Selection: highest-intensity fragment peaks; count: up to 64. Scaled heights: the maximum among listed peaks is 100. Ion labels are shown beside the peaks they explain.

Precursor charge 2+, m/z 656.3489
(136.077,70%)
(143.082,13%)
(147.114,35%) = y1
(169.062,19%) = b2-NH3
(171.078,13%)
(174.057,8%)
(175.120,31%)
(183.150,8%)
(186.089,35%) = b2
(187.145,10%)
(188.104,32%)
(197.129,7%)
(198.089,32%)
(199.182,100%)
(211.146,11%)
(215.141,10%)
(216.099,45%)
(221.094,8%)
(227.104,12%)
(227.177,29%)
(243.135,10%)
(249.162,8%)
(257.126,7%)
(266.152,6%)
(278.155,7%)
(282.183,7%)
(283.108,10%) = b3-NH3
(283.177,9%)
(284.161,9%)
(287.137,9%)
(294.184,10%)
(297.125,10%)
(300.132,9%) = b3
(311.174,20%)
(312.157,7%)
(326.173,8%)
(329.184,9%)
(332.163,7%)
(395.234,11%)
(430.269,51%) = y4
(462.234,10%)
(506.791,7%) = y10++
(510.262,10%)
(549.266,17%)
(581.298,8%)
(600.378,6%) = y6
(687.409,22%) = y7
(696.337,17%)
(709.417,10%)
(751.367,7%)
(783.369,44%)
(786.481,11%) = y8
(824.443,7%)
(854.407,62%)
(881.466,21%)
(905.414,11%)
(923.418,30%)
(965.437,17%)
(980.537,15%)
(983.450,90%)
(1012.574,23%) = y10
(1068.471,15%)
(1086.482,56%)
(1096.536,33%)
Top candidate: GQNPEVSGIPSVK (high, 90%)
PTMs: none; Calculated mass: 1310.6830 Da; Error: +0.2 ppm; Matched intensity: 18%; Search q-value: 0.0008; Measured neutral mass: 1310.683 Da
Likely also present: NTIEASFSSAER, charge 2, m/z 656.32; its peaks: y1 175.12, b2 216.10, b3 329.18, y4 462.23, y5 549.27, y6 696.34, y7 783.37, y8 854.41, y9 983.45, y10 1096.54

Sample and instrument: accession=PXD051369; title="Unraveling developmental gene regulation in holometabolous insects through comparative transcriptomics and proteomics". The sample was sourced from Bombyx mori. Digestion was done with trypsin. Spectra were acquired by HCD fragmentation; the instrument was Orbitrap Exploris 480.